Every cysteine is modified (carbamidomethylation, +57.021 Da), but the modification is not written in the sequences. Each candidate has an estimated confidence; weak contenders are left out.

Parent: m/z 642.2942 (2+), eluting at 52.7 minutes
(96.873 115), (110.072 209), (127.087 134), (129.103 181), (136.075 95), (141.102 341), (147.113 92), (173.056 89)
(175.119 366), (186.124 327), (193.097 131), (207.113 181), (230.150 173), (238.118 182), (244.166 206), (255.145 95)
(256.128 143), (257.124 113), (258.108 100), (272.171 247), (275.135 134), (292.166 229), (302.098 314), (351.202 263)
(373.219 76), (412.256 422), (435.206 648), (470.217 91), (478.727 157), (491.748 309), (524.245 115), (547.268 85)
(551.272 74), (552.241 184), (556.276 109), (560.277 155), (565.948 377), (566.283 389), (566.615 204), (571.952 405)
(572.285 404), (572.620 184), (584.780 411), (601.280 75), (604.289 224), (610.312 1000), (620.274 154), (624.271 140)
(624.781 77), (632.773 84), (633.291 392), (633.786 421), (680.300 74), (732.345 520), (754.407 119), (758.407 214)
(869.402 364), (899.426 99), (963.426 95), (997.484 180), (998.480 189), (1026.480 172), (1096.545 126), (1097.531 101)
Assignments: y1 +R (175.119), y2 +P (272.171), y3 +T (373.219), y5 +CA (604.289), y6 +Q (732.345), y7 +H (869.402), y7^2 (435.206), y8^2 +L (491.748), y10^2 +GE (584.780), b2 +DG (173.056), b3 +E (302.098), b5 +LH (552.241), b6 +Q (680.300), y2-NH3 (255.145), y9-H2O^2 (547.268), a5 (524.245), parent-H2O^2 (633.291), parent-NH3^2 (633.786), imm. H (110.072)
Shortlist: {"DGELHQCATPR": "near certain, 99%"}
PTMs: only the fixed ones; Chemical formula: C51H82N18O19S; Theoretical neutral mass: 1282.5724 Da; Share of listed intensity explained: 37%; Bond coverage: 9 of 10; Measured neutral mass: 1282.574 Da

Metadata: Experimental condition: organism: Synechococcus; treatment: cyanophage infection. The digesting enzyme was trypsin. Mass spectrometer Q Exactive, fragmentation HCD.